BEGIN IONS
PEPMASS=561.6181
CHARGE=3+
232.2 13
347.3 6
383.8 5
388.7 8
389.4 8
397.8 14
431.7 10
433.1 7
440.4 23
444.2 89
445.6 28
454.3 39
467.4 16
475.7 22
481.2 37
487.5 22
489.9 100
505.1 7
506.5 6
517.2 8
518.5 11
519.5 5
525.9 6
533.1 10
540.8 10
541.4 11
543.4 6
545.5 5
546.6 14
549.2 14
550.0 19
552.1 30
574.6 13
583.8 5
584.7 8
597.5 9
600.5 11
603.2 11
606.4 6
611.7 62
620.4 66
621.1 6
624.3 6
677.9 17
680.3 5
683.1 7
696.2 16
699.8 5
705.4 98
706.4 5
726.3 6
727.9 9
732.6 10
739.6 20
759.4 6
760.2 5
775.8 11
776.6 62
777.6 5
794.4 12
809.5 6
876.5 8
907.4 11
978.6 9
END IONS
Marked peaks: 489.9 (b10++) | 705.4 (y6+) | 444.2 (y4+) | 620.4 (b12++) | 776.6 (y7+) | 454.3 (b9++) | 481.2 (y9++) | 445.6 (y8++ or b9-H2O++) | 397.8 (b8++) | 232.2 (y2+) | 794.4 (b8+) | 907.4 (b9+) | 978.6 (b10+) | 388.7 (y7++ or b8-H2O++) | 347.3 (y3+) | 726.3 (b14++) | 759.4 (y7-NH3+) | 777.6 (y7+ M+1)
Call: GHFGPINALAFNPDGR
Match confidence: 90%
Not ruled out: none
Calculated mass: 1681.8325 Da | Mass error: -0.0 ppm | Intensity explained: 53% | Bond coverage: 7 of 15 | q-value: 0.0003 | Residues whose order the peaks leave open: G1-N7, F11-N12, G15-R16

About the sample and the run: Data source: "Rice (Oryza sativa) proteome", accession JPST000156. The sample was obtained from Oryza sativa. Sample details: material: undifferentiated cultured cells; extract: tryptic digest. The proteins underwent trypsin digestion. Instrument: LTQ Orbitrap. Expect fragment mass errors of up to 0.5 m/z.